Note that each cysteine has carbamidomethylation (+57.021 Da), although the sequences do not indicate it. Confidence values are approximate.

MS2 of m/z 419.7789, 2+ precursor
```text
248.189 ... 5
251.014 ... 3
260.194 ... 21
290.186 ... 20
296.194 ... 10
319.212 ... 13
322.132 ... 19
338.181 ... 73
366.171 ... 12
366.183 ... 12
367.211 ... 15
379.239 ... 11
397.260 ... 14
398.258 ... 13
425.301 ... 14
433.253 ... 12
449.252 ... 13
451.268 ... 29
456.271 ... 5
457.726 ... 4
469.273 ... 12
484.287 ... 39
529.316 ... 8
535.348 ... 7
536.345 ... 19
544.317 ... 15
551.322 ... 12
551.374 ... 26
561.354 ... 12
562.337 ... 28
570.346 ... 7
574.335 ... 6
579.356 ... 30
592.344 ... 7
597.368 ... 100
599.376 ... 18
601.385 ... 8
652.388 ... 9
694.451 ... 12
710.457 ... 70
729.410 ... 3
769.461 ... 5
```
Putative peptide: KLISHIK
Reliability: 0.98
Elemental formula: C39H71N11O9; Calculated monoisotopic mass: 837.5436 Da; Precursor mass error: -0.4 ppm; Matched intensity: 56%; Bond coverage: 5 of 6; Protein match: Alpha-glycosyltransferase-like protein Glycosyltransferase family 4 (Fjoh_0338, A5FN53); Protein positions: 381-387
Marked peaks: 260.194 y2 | 290.186 b5++ | 338.181 int(ISH) | 397.260 y3 | 451.268 int(LISH) | 484.287 y4 | 561.354 b5-H2O | 562.337 b5-NH3 | 579.356 b5 | 597.368 y5 | 710.457 y6

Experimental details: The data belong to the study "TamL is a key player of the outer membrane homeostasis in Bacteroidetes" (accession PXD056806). The analysed material came from Flavobacterium johnsoniae. Recorded for this sample: medium: CYE medium. Digested with trypsin. The data come from timsTOF Pro.